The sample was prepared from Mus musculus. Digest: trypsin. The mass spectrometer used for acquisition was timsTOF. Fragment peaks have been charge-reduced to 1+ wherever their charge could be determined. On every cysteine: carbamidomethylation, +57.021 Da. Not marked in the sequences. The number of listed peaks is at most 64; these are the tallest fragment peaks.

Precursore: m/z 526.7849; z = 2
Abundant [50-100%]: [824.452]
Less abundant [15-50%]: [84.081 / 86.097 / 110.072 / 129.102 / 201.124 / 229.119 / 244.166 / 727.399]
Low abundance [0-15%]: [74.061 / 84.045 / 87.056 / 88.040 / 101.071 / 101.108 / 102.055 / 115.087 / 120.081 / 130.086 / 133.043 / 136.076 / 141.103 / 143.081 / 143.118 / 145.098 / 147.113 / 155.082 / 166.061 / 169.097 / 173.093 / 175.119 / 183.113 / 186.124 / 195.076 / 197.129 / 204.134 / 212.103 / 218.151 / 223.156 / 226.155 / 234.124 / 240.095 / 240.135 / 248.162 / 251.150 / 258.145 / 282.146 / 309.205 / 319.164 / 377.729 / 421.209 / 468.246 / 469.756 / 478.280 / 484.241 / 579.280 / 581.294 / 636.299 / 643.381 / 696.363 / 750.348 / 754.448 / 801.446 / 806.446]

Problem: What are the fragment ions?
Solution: {"147.113": "y1", "244.166": "y2", "727.399": "y6", "824.452": "y7", "229.119": "b2", "129.102": "y1-H2O", "130.086": "y1-NH3", "226.155": "y2-H2O", "484.241": "y4-H2O", "806.446": "y7-H2O", "468.246": "y8-H2O^2+", "201.124": "a2", "240.135": "internal KE-H2O", "258.145": "internal KE", "581.294": "internal PPKEE", "84.045": "imm(E-H2O)", "84.081": "imm(K-NH3)", "101.108": "imm(K)", "102.055": "imm(E)"}

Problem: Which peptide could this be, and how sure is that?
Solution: VEPPKEEPK
P(correct): 98%

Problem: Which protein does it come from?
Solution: Heat shock 70 kDa protein 4 (Hspa4, Q61316), residues 791 to 799.